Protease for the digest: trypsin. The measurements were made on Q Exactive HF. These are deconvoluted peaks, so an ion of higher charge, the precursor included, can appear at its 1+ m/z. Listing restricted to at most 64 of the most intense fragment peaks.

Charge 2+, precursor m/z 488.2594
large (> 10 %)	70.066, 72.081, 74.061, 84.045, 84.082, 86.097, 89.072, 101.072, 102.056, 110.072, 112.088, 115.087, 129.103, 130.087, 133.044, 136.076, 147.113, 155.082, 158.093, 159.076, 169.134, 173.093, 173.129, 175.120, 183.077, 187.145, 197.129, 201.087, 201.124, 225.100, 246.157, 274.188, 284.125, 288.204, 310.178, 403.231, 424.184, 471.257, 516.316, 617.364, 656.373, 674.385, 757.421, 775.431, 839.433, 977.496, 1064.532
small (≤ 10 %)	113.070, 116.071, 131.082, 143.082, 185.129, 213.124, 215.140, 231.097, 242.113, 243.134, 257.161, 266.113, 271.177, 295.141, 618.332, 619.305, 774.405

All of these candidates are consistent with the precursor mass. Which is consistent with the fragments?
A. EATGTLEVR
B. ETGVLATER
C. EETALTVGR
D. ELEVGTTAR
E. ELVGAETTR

Answer: A

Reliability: 99%
What each peak is: 72.081 V immonium | 74.061 T immonium | 84.045 E-H2O immonium | 86.097 L/I immonium | 102.056 a1 | 112.088 R-NH3 immonium | 131.082 int. TG-CO | 158.093 y1-NH3 | 159.076 int. TG | 173.093 a2 | 175.120 y1 | 183.077 b2-H2O | 187.145 int. TL-CO | 197.129 int. TL-H2O | 201.087 b2 | 215.140 int. TL | 243.134 int. LE | 257.161 y2-NH3 | 274.188 y2 | 284.125 b3-H2O | 403.231 y3 | 516.316 y4 | 617.364 y5 | 656.373 y6-H2O | 674.385 y6 | 757.421 y7-H2O | 775.431 y7